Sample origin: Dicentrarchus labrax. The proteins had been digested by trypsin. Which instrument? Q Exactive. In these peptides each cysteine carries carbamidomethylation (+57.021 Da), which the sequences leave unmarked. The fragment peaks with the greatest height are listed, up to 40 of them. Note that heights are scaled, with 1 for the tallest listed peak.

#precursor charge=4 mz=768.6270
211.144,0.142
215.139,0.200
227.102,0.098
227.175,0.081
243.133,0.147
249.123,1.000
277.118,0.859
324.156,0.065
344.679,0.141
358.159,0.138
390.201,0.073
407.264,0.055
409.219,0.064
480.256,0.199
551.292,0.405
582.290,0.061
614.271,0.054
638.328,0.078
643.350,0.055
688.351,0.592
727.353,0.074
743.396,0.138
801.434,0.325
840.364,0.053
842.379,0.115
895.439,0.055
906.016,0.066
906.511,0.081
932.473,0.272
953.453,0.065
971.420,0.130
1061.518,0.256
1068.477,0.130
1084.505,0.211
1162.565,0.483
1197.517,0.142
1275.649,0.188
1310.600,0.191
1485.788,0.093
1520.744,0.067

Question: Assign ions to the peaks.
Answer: 249.123: a2; 277.118: b2; 688.351: y6; 1162.565: y10; 551.292: y5; 801.434: y7; 932.473: y8; 1061.518: y9; 215.139: int. LT; 480.256: y4; 1275.649: y11; 243.133: int. EL; 211.144: int. PL; 344.679: y6²⁺; 358.159: int. LED; 743.396: y13²⁺; 842.379: b14²⁺; 227.102: int. PE; 1485.788: y13; 227.175: int. LL; 638.328: y11²⁺; 390.201: b3; 324.156: int. PEP; 409.219: y3

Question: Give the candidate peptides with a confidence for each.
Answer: FELEDLNMRPDPEPLLTEMIHAAAYR (99%)